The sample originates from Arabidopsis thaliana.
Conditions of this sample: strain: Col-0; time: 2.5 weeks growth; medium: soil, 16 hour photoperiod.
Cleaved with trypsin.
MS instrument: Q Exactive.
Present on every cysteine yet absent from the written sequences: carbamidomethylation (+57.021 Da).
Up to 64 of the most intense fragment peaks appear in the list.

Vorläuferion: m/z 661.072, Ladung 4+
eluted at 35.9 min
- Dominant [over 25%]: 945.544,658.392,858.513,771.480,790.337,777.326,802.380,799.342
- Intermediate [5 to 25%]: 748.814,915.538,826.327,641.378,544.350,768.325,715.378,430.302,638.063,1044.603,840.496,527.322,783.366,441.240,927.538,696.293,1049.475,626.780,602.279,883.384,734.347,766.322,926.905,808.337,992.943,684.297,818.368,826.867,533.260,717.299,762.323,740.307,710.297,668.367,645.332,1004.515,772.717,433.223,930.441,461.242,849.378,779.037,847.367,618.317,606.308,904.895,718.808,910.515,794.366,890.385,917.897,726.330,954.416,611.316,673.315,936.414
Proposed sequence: SKSSPDAEKYYSETVSSLNNVLAK, carrying an aluminium ion in place of three protons (+23.958 Da) at an undetermined site - 90%
Peak annotations:
430.302  y4
544.350  y5
658.392  y6
771.480  y7
858.513  y8
945.544  y9
1044.603  y10
602.279  b6
673.315  b7
826.327  b8
954.416  b9
684.297  b12 2+
748.814  b13 2+
799.342  b14 2+
1049.475  b19 2+
527.322  y5-NH3
641.378  y6-NH3
840.496  y8-H2O
927.538  y9-H2O
936.414  b9-H2O
740.307  b13-NH3 2+
790.337  b14-H2O 2+
883.384  b16-H2O 2+
926.905  b17-H2O 2+